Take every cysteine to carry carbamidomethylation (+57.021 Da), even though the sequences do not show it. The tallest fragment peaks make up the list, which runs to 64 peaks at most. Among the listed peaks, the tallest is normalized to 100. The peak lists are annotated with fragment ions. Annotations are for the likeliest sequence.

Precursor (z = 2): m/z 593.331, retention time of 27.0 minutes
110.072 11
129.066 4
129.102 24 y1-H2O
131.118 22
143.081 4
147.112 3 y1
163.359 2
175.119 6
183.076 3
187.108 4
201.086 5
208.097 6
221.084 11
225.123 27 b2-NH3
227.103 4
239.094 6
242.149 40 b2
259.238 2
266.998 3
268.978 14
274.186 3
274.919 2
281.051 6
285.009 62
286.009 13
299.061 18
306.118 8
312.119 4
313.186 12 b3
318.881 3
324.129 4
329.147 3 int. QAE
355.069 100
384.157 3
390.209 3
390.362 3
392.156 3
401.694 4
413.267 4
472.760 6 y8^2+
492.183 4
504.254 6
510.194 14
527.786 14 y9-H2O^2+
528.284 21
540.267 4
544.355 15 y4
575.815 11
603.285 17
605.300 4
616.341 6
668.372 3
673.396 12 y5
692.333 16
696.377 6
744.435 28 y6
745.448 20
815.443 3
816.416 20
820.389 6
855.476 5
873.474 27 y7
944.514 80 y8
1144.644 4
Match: LQAEAQ[Deamidated]QLRK, confident
Modifications: deamidation on Q6 | Chemical formula: C50H88N16O17 | Calculated mass: 1184.6513 Da | Source protein: Hsp90 co-chaperone Cdc37 (CDC37, Q16543) | Position in protein: 84-93

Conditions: The sample was taken from Homo sapiens. The sample was digested using trypsin. Peptides were fragmented with HCD.